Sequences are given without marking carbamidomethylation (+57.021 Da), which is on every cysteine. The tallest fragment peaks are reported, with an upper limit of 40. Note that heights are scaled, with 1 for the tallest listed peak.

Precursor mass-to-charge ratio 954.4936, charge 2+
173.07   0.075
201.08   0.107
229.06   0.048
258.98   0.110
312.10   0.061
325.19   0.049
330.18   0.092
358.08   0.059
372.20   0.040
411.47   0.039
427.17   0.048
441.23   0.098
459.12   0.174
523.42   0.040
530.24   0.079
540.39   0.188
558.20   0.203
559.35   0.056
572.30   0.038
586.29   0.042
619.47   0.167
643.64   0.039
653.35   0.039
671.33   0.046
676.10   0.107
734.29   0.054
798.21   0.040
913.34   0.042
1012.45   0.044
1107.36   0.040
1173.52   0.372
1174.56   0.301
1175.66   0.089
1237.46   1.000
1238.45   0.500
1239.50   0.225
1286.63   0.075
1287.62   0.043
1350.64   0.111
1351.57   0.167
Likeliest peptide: SLEEVLPQVDIVYM[Oxidation]TR (prob. 0.99)
Modified residues: oxidation on M14 | Elemental formula: C84H138N20O28S | Monoisotopic mass: 1906.9710 Da | Precursor error: +0.9 ppm | Intensity explained: 62% | Cleavages seen: 9 of 15 | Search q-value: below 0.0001 | Protein: Aspartate carbamoyltransferase (pyrB, D6GQ16) | Order taken from the database: S1-L2, P7-Q8, I11-V12, Y13-R16
Assignments:
- 1237.46: y10
- 1238.45: y10 isotope
- 558.20: b5
- 459.12: b4
- 619.47: y10^2+
- 1350.64: y11
- 258.98: y2-NH3
- 201.08: b2
- 676.10: y11^2+
- 441.23: b4-H2O
- 330.18: b3
- 530.24: a5
- 173.07: a2
- 312.10: b3-H2O
- 559.35: b5 isotope
- 671.33: b6
- 1012.45: y8
- 913.34: y7
- 586.29: y4
- 798.21: y6
- 653.35: b6-H2O

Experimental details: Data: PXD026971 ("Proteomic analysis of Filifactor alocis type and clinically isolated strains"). Sampled organism(s): Filifactor alocis. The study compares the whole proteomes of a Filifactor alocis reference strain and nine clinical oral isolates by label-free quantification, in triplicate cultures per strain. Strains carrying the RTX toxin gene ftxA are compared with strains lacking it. Recorded for this sample: material: cells; medium: fastidious anaerobe agar; time: 3 days; extract: tryptic digest (PreOmics iST). Peptides were produced with trypsin as the protease. These are HCD spectra acquired on Orbitrap Fusion. MS2 resolution: low (0.5 m/z tolerance).